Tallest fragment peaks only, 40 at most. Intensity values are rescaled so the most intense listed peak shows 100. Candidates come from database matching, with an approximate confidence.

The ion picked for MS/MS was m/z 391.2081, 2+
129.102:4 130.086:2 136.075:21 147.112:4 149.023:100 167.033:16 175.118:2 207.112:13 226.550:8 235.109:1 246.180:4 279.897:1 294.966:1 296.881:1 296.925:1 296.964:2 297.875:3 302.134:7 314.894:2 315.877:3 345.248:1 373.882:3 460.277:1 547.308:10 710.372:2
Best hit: AYSDVVK
Reliability: very strong, 99%
Modifications: none
Formula: C35H56N8O12
Monoisotopic mass: 780.4018 Da
Error: -0.2 ppm
Explained intensity: 33%
Bonds covered: 6 of 6
Residues the ladder does not order: none
Fragment annotation: y1 (147.112), y2 (246.180), y3 (345.248), y4 (460.277), y5 (547.308), y6 (710.372), b2 (235.109), y1-H2O (129.102), y1-NH3 (130.086), a2 (207.112), int. SDV (302.134), Imm-Y (136.075)

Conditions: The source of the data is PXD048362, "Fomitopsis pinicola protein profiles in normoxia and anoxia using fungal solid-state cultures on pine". The sample material stems from Fomitopsis pinicola. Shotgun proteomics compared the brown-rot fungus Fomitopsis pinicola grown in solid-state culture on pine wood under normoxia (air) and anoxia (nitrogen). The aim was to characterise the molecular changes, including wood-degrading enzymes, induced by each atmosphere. The sample was digested using trypsin. The mass spectrometer used for acquisition was Orbitrap Exploris 480.